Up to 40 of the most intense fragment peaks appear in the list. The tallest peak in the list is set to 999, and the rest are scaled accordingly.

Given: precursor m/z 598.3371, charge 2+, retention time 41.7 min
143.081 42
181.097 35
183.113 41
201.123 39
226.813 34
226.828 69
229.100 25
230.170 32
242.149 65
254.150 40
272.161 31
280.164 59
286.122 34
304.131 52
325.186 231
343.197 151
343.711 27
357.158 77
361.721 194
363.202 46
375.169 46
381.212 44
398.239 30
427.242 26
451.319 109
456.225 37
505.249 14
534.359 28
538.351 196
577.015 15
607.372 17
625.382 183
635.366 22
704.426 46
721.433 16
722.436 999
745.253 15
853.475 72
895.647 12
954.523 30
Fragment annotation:
451.319 → y1 +K[TMTpro]
538.351 → y2 +S
625.382 → y3 +S
722.436 → y4 +P
361.721 → y4^2
853.475 → y5 +M
427.242 → y5^2
954.523 → y6 +T
143.081 → b2 +AA
242.149 → b3 +V
343.197 → b4 +T
607.372 → y3-H2O
704.426 → y4-H2O
325.186 → b4-H2O
456.225 → b5-H2O
183.113 → internal VT-H2O
201.123 → internal VT
229.100 → internal MP
254.150 → internal AVT-H2O
272.161 → internal AVT
Ranked matches:
  AAVTMPSSK[TMTpro]	99%
Calculated mass: 1194.6603 Da | Error: -0.5 ppm | Share of listed intensity explained: 78% | Cleavages seen: 7 of 8 | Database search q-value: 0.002 | Precursor neutral mass: 1194.660 Da | Residues whose order the peaks leave open: none

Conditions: Protein digestion was performed with trypsin. Tandem mass spectra were obtained on Orbitrap Fusion Lumos.